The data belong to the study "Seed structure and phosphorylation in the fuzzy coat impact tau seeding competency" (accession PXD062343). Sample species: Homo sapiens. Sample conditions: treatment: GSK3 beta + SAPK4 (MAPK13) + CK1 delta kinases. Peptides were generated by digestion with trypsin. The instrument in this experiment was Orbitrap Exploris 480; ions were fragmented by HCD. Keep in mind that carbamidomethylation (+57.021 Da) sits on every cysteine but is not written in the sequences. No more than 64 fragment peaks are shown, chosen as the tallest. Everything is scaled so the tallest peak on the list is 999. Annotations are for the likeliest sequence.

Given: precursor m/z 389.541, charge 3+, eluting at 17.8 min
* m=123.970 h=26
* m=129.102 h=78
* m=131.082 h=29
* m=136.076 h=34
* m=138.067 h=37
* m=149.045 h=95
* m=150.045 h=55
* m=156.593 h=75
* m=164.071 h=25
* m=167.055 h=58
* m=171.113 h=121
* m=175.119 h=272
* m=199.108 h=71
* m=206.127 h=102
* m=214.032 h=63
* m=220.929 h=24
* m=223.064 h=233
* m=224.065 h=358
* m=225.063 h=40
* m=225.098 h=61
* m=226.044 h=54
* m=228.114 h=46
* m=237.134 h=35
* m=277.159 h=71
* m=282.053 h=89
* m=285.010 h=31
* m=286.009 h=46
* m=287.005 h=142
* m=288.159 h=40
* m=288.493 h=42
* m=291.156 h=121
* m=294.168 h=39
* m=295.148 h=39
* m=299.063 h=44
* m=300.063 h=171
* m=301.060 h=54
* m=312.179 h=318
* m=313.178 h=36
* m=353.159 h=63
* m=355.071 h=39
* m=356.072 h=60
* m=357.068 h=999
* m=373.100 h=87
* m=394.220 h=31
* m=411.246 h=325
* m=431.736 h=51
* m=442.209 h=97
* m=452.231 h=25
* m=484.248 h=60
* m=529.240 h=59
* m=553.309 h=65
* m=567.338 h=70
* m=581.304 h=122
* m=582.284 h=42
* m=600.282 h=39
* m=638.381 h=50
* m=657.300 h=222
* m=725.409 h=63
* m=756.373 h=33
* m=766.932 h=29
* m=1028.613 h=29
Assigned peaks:
| m/z | ion |
|---|---|
| 175.119 | y(1) |
| 312.179 | y(2) |
| 156.593 | y(2)(2+) |
| 411.246 | y(3) |
| 206.127 | y(3)(2+) |
| 567.338 | y(5) |
| 638.381 | y(6) |
| 725.409 | y(7) |
| 431.736 | y(8)(2+) |
| 288.159 | y(8)(3+) |
| 442.209 | b(3) |
| 529.240 | b(4) |
| 600.282 | b(5) |
| 657.300 | b(6) |
| 756.373 | b(7) |
| 294.168 | y(2)-H2O |
| 295.148 | y(2)-NH3 |
| 394.220 | y(3)-NH3 |
| 164.071 | a(1) |
| 277.159 | a(2) |
| 353.159 | int(HSAG) |
| 136.076 | imm(Y) |
| 288.493 | y(8)(3+) iso1 |
Likeliest peptide: (fo)-YIHSAGVVHR (prob. 85%)
Modified residues: formylation on the N-terminus; Explained intensity: 36%; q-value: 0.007; Organism: Homo sapiens